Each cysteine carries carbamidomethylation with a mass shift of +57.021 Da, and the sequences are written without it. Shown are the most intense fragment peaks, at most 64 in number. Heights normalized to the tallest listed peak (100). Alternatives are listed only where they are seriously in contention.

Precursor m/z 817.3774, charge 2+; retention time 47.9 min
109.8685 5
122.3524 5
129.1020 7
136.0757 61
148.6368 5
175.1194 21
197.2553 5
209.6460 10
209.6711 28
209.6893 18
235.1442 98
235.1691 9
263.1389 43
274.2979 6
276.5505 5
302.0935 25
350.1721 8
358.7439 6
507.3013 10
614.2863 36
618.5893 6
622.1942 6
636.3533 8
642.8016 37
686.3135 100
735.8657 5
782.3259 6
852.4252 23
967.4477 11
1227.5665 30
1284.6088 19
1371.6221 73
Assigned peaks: 175.1194: y(1), 507.3013: y(4), 636.3533: y(5), 852.4252: y(7), 967.4477: y(8), 1227.5665: y(10), 614.2863: y(10) 2+, 1284.6088: y(11), 642.8016: y(11) 2+, 1371.6221: y(12), 686.3135: y(12) 2+, 263.1389: b(2), 350.1721: b(3), 782.3259: b(7), 235.1442: a(2), 136.0757: immonium Y
Peptide: YVSGPYDSEEGFKR
Reliability: firm
Mods: none | Elemental formula: C73H104N18O25 | Monoisotopic mass: 1632.7420 Da | Error: -1.1 ppm | Explained intensity: 79% | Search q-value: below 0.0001 | Stretches of unproven order: Y1-V2, P5-Y6, S8-E9, G11-K13

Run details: Origin (species): Arabidopsis thaliana. Sample conditions: strain: Columbia-0; genotype: wild type. Digest: trypsin. Measured on Q Exactive HF (HCD).